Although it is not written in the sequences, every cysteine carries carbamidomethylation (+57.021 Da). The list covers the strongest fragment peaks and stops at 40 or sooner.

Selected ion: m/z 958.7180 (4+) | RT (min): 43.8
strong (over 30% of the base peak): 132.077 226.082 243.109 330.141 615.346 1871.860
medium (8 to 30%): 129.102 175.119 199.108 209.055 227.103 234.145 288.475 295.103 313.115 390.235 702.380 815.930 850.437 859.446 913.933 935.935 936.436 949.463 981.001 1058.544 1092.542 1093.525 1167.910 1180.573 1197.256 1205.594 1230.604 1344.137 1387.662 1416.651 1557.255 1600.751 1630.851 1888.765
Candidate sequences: {"NQSPEPSSGPRGEVPLAKQPSSPSGEGDGGELSPQGVSK isolated at M+1": "75%", "NQSPEPSSGPRGEVPLAKQ[+0.9840]PSSPSGEGDGGELSPQGVSK": "15%"}
Precursor neutral mass: 3830.843 Da (M+1 peak)
Marked peaks, assuming the first: y1-18 at 129.10 | int PE-28 at 199.11 | b2-17 at 226.08 | int PE at 227.10 | y2 at 234.15 | b2 at 243.11 | b3-17 at 313.12 | b3 at 330.14 | y4 at 390.24 | y6 at 615.35 | y7 at 702.38 | y20(2+) at 936.44 | y11 at 1058.54 | y34(3+) at 1092.54 | y36(3+) at 1167.91 | y13 at 1230.60 | y15 at 1416.65 | y17 at 1600.75 | y20 at 1871.86

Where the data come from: Biological source: Homo sapiens. The proteins underwent trypsin digestion. The data were collected using HCD fragmentation.